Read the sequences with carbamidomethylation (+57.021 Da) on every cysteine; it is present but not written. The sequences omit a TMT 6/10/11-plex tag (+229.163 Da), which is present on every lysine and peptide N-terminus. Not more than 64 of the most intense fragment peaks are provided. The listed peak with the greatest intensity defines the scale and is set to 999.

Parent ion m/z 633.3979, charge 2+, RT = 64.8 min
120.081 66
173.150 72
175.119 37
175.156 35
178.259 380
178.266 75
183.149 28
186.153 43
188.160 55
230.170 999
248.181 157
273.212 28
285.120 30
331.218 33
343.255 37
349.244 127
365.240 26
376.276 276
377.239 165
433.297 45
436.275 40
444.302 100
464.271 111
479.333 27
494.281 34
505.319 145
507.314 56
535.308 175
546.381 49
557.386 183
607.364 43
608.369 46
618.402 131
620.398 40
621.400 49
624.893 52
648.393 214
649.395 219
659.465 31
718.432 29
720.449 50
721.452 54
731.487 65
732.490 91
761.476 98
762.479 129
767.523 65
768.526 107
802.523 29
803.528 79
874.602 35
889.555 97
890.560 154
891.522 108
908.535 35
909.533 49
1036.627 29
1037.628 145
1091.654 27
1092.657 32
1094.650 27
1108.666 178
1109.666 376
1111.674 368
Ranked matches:
- FSALLEK: 0.99
Modifications: only the fixed ones
Chemical formula: C54[13C]8H102N10[15N]2O15
Monoisotopic mass: 1264.7797 Da
Precursor error: +1.2 ppm
Observed mass: 1264.781 Da
Order not fixed by the main ion series: none
What each peak is: 376.276 = y1; 505.319 = y2; 618.402 = y3; 731.487 = y4; 802.523 = y5; 889.555 = y6; 377.239 = b1; 464.271 = b2; 535.308 = b3; 648.393 = b4; 761.476 = b5; 349.244 = a1; 436.275 = a2; 507.314 = a3; 620.398 = a4; 120.081 = Imm-F; 230.170 = cleaved tag

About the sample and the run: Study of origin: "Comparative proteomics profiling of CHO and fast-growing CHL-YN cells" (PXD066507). The material is from Cricetulus griseus. The sample: tmt channels: CHO-K1-IgG cells, CHL-YN-IgG cells, lung tissue (triplicates); fraction: 23. Digestion: trypsin. The instrument in this experiment was Orbitrap Fusion Lumos; ions were fragmented by HCD.